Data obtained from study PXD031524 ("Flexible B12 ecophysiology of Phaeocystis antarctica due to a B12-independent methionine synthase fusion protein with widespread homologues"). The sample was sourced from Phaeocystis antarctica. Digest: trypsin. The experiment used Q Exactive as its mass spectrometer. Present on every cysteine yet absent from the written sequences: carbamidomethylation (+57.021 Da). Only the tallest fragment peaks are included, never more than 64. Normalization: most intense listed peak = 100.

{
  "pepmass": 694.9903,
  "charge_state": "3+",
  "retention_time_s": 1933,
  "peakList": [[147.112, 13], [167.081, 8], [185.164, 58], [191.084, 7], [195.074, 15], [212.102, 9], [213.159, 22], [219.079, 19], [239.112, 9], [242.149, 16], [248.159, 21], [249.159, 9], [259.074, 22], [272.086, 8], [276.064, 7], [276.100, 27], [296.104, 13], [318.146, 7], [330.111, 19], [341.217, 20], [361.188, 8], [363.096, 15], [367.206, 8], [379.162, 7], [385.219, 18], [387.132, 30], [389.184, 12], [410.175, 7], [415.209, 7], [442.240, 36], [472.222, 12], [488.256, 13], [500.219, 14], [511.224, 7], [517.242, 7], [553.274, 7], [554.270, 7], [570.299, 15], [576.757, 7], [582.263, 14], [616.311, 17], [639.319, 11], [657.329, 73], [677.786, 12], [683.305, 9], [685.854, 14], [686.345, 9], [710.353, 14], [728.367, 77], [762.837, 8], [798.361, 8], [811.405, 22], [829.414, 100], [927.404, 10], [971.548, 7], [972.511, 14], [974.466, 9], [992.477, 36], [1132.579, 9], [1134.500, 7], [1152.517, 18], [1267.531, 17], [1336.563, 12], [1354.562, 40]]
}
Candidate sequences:
1. VLQM[Oxidation]AGISDCYTASQGHTK [confident]
Mods: oxidation on M4 | Molecular formula: C86H139N25O31S2 | Precursor mass error: -0.9 ppm | Explained intensity: 75% | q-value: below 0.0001 | Measured neutral mass: 2081.949 Da | Stretches of unproven order: V1-L2
Matched peaks:
147.11,y1
185.16,a2
191.08,internal M[Oxidation]A-CO
213.16,b2
219.08,internal M[Oxidation]A
239.11,internal HT
242.15,internal LQ
248.16,y2
276.06,internal DC
276.10,internal QM[Oxidation]
341.22,b3
363.10,internal SDC
367.21,y3-H2O
385.22,y3
389.18,internal LQM[Oxidation]
410.18,internal SQGH
415.21,y8 2+
442.24,y4
488.26,b4
553.27,y5-NH3
570.30,y5
576.76,y10 2+
616.31,b6
639.32,y6-H2O
657.33,y6
677.79,y12 2+
710.35,y7-H2O
728.37,y7
762.84,y14 2+
798.36,y15 2+
811.41,y8-H2O
829.41,y8
974.47,y9-H2O
992.48,y9
1134.50,y10-H2O
1152.52,y10
1267.53,y11
1336.56,y12-H2O
1354.56,y12